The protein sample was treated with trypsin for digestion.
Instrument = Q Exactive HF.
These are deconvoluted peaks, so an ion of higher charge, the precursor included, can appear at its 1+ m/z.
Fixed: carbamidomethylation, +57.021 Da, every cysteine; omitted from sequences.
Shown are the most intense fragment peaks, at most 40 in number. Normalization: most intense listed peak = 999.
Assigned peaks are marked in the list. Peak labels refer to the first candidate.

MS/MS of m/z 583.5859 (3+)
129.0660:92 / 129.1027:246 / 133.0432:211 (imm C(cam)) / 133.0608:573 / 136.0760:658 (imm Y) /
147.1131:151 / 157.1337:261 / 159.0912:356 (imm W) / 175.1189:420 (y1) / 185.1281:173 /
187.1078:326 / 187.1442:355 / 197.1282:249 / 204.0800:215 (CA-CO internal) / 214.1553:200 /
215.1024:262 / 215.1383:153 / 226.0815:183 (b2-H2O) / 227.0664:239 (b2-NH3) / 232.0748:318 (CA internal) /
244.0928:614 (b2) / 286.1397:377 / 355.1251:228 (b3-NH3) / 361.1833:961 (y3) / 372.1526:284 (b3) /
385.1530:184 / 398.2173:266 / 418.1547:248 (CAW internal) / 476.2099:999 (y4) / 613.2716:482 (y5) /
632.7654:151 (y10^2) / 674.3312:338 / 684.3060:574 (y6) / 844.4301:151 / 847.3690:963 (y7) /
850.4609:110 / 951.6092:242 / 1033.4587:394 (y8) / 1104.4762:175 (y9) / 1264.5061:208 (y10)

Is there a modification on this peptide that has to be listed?
Yes, list deamidation on N11.

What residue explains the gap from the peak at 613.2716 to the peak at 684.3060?
The step is 71.0344; alanine (A) has residue mass 71.0371 and matches it.

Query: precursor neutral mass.
1747.736 Da, which is the difference m/z − 1.00728 multiplied by 3.

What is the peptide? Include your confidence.
DQQICAWYAHN(+0.98)GER - 99%

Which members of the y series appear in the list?
y1, y3, y4, y5, y6, y7, y8, y9 and y10.

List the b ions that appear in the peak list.
b2 and b3.

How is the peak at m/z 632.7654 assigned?
The peak at m/z 632.7654 is the ion y10^2, which here means the last 10 residues (CAWYAHNGER), charge 2+.

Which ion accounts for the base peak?
The ion observed at m/z 476.2099 is y4. It represents the last 4 residues (NGER), charge 1+.